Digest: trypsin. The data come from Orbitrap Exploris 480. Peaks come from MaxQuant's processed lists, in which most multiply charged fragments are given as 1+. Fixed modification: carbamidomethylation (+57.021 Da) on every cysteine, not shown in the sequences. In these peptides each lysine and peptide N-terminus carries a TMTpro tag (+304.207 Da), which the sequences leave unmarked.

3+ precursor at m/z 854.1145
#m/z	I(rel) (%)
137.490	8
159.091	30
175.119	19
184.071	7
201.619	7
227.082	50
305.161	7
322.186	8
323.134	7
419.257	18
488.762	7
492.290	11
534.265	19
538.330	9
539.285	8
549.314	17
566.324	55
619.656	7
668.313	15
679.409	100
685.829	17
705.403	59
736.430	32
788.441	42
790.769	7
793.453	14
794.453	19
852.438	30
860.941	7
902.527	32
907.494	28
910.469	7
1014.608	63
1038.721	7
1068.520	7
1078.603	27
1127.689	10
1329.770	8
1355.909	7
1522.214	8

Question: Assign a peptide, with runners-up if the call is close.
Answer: NFIGGNCTNSILLM[Oxidation]GVGGLFR, probability 0.99

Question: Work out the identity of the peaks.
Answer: 175.12 (y1) | 322.19 (y2) | 492.29 (y4) | 549.31 (y5) | 705.40 (y7) | 852.44 (y8) | 1078.60 (y10) | 419.26 (b1) | 566.32 (b2) | 679.41 (b3) | 736.43 (b4) | 793.45 (b5) | 907.49 (b6) | 305.16 (y2-NH3) | 788.44 (y8-CH4SO) | 1014.61 (y10-CH4SO) | 1127.69 (y11-CH4SO) | 538.33 (a2)

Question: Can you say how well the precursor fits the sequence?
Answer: Theoretical m/z 854.1160; mass error -1.8 ppm.